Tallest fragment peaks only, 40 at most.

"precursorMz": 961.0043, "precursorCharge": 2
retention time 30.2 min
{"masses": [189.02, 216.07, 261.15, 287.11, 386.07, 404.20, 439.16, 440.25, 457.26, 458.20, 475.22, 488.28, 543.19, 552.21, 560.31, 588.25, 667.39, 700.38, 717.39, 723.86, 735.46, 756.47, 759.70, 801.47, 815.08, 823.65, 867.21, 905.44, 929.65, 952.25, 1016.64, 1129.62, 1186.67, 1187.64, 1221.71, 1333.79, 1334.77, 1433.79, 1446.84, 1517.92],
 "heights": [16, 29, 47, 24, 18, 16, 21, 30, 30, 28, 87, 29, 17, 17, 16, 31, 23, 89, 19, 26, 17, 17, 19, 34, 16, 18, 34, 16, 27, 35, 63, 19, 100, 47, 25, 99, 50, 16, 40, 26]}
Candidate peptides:
1. STSQAIFGLSKTPDQVNK 99%
Modifications: none
Elemental formula: C83H137N23O29
Theoretical neutral mass: 1919.9953 Da
Matched intensity: 85%
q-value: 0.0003
Organism: Ruminiclostridium cellulolyticum
Measured neutral mass: 1919.994 Da
Order not fixed by the main ion series: S1-T2, P13-D14, Q15-V16, N17-K18
Ion assignments:
| m/z | ion |
|---|---|
| 261.15 | y2 +NK |
| 488.28 | y4 +QV |
| 700.38 | y6 +PD |
| 801.47 | y7 +T |
| 929.65 | y8 +K |
| 1016.64 | y9 +S |
| 1129.62 | y10 +L |
| 1186.67 | y11 +G |
| 1333.79 | y12 +F |
| 667.39 | y12 2+ |
| 1446.84 | y13 +I |
| 723.86 | y13 2+ |
| 1517.92 | y14 +A |
| 759.70 | y14 2+ |
| 823.65 | y15 2+ +Q |
| 867.21 | y16 2+ +S |
| 189.02 | b2 +ST |
| 404.20 | b4 +SQ |
| 475.22 | b5 +A |
| 588.25 | b6 +I |
| 735.46 | b7 +F |
| 905.44 | b9 +GL |
| 1221.71 | b12 +SKT |
| 1433.79 | b14 +PD |
| 386.07 | b4-H2O |
| 457.26 | b5-H2O |
| 717.39 | b7-H2O |
| 560.31 | a6 |
| 952.25 | parent-H2O 2+ |
| 1187.64 | y11 M+1 |
| 1334.77 | y12 M+1 |

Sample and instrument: Digestion was done with trypsin. Instrument: LTQ Orbitrap Elite; fragmentation: HCD. Fragments were measured at unit resolution, so match them within 0.5 m/z.